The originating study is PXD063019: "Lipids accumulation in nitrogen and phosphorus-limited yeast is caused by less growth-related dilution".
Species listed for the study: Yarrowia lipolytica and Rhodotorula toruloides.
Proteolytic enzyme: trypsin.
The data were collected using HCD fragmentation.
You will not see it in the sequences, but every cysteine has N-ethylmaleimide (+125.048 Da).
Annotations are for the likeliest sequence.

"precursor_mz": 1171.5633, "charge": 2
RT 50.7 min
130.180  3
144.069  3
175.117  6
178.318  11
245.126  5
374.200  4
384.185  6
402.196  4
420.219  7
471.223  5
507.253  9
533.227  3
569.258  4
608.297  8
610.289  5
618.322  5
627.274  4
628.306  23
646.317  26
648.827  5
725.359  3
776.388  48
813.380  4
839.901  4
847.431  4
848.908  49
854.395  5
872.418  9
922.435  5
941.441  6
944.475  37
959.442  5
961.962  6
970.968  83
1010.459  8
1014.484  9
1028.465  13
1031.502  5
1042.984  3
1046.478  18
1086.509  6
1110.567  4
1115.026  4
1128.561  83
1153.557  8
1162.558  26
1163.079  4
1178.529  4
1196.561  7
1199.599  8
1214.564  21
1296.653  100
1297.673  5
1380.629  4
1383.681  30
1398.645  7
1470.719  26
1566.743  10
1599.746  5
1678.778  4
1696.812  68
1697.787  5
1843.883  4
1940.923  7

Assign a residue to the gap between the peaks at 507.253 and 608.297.
They sit 101.044 apart, and that matches threonine (T) (residue mass 101.048).

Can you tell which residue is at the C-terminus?
Residue: arginine (R).

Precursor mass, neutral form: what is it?
(m/z − 1.00728) × 2 = 2341.112 Da.

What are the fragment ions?
y1 +R: 175.117
y4 +GST: 420.219
y5 +S: 507.253
y6 +T: 608.297
y8 +PA: 776.388
y9 +A: 847.431
y10 +P: 944.475
y11 +S: 1031.502
y12 +P: 1128.561
y13 +A: 1199.599
y14 +P: 1296.653
y14(2+): 648.827
y15 +S: 1383.681
y16 +S: 1470.719
y17 +E: 1599.746
y18 +P: 1696.812
y18(2+): 848.908
y19 +F: 1843.883
y19(2+): 922.435
y20 +P: 1940.923
y20(2+): 970.968
y21(2+) +S: 1014.484
y22(2+) +G: 1042.984
y23(2+) +S: 1086.509
y24(2+) +G: 1115.026
b5: 402.196
b7 +PF: 646.317
b9 +PE: 872.418
b10 +S: 959.442
b11 +S: 1046.478
b13 +PA: 1214.564
b15 +PS: 1398.645
b17 +PA: 1566.743
y18-H2O: 1678.778
y18-H2O(2+): 839.901
y20-H2O(2+): 961.962
b5-H2O: 384.185
b7-H2O: 628.306
b8-H2O: 725.359
b9-H2O: 854.395
b10-H2O: 941.441
b11-H2O: 1028.465
b13-H2O: 1196.561
b15-H2O: 1380.629
a5: 374.200
a7: 618.322
parent-H2O(2+): 1162.558
int. PF: 245.126
int. PFPE: 471.223
int. PESSPA: 569.258

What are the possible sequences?
LGSGSPFPESSPAPSPAPATSGSTR
Posterior probability: 99%

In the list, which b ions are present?
b5, b7, b9, b10, b11, b13, b15 and b17.

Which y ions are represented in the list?
y1, y4, y5, y6, y8, y9, y10, y11, y12, y13, y14, y15, y16, y17, y18, y19, y20, y21, y22, y23 and y24.